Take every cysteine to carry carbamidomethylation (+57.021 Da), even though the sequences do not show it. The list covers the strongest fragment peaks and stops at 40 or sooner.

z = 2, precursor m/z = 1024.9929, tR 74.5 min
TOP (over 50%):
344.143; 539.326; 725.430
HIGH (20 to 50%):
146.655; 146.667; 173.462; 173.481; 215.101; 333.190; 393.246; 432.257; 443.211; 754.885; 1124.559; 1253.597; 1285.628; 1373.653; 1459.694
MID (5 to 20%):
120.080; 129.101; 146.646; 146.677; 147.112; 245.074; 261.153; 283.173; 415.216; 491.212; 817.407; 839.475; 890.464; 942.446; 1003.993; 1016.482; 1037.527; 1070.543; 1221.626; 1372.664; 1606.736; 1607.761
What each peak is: 147.11 -> y1+, 333.19 -> y2+, 432.26 -> y3+, 725.43 -> y6+, 839.48 -> y7+, 1285.63 -> y11+, 1372.66 -> y12+, 1459.69 -> y13+, 215.10 -> b2+, 344.14 -> b3+, 443.21 -> b4+, 129.10 -> y1-H2O+, 415.22 -> a4+, 1016.48 -> p-NH3++, 245.07 -> internal-DE, 393.25 -> internal-PPVV, 491.21 -> internal-DEVF, 120.08 -> imm. F
Rank 1: VDEVFSSSETENPPVVWK (prob. 99%)
PTMs: none
Formula: C92H137N21O32
Explained intensity: 51%
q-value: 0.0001
From protein: Plasma protease C1 inhibitor (H4Q32_007541, A0ABQ8MG46)
Position in protein: 118-135
Organism: Labeo rohita
Order taken from the database: V1-D2, S8-E11, P13-V15

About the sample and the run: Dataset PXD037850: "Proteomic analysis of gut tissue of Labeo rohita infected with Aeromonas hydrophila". Taxonomy: Labeo rohita. Recorded for this sample: material: intestine tissue; treatment: vehicle (PBS injection); time: 48 hours post infection. Digestion of the proteins employed trypsin. Peptides were fragmented with HCD and the spectra were recorded on Orbitrap Fusion.